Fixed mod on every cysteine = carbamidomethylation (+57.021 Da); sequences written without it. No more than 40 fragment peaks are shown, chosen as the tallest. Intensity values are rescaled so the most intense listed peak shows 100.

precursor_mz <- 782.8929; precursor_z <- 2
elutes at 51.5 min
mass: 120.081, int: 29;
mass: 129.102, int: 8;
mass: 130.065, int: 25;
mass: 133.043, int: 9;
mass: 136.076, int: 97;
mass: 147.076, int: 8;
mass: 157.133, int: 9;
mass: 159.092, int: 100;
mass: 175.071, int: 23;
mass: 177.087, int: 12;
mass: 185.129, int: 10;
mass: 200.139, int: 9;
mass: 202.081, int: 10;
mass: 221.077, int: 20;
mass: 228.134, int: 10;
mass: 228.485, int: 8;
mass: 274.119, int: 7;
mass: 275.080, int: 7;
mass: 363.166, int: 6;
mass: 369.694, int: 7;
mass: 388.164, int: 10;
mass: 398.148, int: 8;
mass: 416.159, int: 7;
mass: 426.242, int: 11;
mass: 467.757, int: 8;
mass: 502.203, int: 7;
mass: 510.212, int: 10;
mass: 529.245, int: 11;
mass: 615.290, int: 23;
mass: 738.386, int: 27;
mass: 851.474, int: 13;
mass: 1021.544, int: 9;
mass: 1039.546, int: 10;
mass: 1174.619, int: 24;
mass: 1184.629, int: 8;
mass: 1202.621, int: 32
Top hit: QRPDVAAITSYWSA - high
Modifications: none
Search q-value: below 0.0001
Labelled peaks: 136.076 [imm. Y], 157.133 [int AI-CO], 159.092 [imm. W], 177.087 [y2], 185.129 [int AI], 274.119 [int WS], 363.166 [y3], 369.694 [b7²⁺], 426.242 [b8²⁺], 467.757 [b9-H2O²⁺], 738.386 [b7], 851.474 [b8], 1021.544 [b10-H2O], 1039.546 [b10], 1174.619 [a11], 1184.629 [b11-H2O], 1202.621 [b11]

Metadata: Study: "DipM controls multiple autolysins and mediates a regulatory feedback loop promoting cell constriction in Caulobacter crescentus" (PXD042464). The sample originates from Caulobacter vibrioides. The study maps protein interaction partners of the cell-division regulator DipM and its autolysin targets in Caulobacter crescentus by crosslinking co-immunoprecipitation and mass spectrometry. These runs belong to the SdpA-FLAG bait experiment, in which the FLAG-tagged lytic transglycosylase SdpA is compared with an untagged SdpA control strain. The peptides result from digestion with trypsin. Mass spectrometer Q Exactive Plus, fragmentation HCD.